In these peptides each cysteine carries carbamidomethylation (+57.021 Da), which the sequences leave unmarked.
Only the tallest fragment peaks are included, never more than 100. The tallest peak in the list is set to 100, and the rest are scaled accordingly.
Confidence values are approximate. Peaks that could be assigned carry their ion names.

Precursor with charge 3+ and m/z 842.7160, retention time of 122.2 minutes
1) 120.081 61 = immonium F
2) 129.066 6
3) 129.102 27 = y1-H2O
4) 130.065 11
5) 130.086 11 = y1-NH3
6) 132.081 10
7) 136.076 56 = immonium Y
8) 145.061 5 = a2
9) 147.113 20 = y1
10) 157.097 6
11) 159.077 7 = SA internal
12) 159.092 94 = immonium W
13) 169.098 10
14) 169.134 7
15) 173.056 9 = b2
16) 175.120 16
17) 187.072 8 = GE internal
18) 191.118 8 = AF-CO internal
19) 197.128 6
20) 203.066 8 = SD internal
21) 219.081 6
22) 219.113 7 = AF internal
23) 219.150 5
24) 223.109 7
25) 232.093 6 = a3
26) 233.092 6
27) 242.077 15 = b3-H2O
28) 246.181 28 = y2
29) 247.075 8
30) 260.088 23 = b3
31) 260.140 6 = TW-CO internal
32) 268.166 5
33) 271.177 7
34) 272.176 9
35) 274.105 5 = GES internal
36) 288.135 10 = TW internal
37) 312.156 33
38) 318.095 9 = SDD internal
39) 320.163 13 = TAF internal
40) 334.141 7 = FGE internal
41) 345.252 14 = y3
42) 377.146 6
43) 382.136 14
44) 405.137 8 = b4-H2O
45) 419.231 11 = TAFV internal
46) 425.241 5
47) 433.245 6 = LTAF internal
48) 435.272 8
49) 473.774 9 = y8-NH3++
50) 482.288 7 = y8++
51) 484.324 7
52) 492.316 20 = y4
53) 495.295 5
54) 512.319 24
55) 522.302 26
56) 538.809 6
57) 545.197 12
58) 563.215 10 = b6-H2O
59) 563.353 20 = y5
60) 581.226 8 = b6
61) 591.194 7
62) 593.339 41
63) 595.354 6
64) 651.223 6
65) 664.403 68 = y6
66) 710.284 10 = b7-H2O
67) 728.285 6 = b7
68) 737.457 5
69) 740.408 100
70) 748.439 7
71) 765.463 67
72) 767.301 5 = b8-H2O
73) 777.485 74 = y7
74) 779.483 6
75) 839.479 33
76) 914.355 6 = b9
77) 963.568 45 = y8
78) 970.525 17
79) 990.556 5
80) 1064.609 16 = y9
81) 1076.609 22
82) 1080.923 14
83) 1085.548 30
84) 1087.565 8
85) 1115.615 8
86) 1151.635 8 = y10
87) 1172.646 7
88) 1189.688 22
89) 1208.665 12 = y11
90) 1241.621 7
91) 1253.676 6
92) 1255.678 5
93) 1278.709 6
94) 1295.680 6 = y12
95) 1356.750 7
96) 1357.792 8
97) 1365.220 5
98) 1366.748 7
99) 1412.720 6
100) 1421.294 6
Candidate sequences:
1. DGSYSAFGESDDSGSTWLTAFVVK - 99%
Chemical formula: C112H160N26O41 | Calculated monoisotopic mass: 2525.1234 Da | Precursor mass error: +1.1 ppm | Share of listed intensity explained: 52% | Backbone bonds with an ion: 17 of 23 | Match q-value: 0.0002 | Observed mass: 2525.126 Da

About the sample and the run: The proteins underwent trypsin digestion. Recorded on Q Exactive HF.